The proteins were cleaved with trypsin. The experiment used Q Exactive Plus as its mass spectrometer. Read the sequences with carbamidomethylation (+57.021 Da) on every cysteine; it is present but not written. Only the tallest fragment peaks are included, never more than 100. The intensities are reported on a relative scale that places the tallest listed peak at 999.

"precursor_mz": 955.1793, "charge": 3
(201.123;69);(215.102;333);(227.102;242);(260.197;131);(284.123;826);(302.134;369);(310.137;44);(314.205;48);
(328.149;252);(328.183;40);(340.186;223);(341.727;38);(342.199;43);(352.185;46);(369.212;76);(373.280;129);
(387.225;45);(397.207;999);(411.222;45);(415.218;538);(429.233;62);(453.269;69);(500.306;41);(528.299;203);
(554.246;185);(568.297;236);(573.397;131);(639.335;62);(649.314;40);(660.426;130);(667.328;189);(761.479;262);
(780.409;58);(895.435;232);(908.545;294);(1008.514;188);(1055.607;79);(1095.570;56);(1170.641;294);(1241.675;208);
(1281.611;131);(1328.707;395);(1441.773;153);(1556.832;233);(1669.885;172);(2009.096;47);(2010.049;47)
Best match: DVSLIPETPEILDLSADFFTSSLLLK (99%)
Modified residues: none
Formula: C132H211N27O43
Calculated monoisotopic mass: 2862.5154 Da
Mass error: +0.2 ppm
Cleavages seen: 18 of 25
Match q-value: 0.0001
Neutral mass: 2862.516 Da
Identified fragments: 397.207 b4-H2O; 284.123 b3-H2O; 415.218 b4; 1328.707 y12; 302.134 b3; 215.102 b2; 908.545 y8; 1170.641 y10; 761.479 y7; 328.149 internal PET; 227.102 internal PE; 568.297 internal PEILD; 1556.832 y14; 340.186 internal IPE; 1241.675 y11; 528.299 b5; 667.328 internal PETPEI; 554.246 internal PETPE; 1669.885 y15; 1441.773 y13; 573.397 y5; 260.197 y2; 660.426 y6; 373.280 y3; 1055.607 y9; 201.123 internal SL; 453.269 internal LIPE; 429.233 internal LDLS; 314.205 internal SLI; 2009.096 y18; 387.225 a4; 310.137 internal PET-H2O; 342.199 internal ILD; 500.306 a5